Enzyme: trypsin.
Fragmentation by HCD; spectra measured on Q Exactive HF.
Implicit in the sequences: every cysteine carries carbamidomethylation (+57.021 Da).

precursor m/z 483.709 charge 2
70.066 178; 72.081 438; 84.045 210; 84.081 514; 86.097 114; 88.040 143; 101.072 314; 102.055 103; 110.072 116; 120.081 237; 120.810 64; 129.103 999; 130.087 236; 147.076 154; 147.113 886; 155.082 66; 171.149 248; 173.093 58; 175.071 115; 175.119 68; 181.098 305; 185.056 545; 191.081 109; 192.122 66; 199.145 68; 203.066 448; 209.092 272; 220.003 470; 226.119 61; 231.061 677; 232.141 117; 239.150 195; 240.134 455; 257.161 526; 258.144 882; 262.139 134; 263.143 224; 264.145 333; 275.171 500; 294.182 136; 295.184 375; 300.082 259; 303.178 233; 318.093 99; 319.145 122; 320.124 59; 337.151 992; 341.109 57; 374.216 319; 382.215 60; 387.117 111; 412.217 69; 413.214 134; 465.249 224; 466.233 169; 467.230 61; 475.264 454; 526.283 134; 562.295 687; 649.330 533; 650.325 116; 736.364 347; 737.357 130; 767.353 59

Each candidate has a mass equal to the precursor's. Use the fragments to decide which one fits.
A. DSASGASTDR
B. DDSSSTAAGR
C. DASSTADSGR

Option B. Matching the b and y ions to the spectrum gives 2 for A, 10 for B and 2 for C.

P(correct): 0.99
Peak labels: 88.040 (a_1+) | 175.119 (y_1+) | 203.066 (a_2+) | 231.061 (b_2+) | 232.141 (y_2+) | 300.082 (b_3-H2O+) | 303.178 (y_3+) | 318.093 (b_3+) | 374.216 (y_4+) | 387.117 (b_4-H2O+) | 475.264 (y_5+) | 562.295 (y_6+) | 649.330 (y_7+) | 736.364 (y_8+)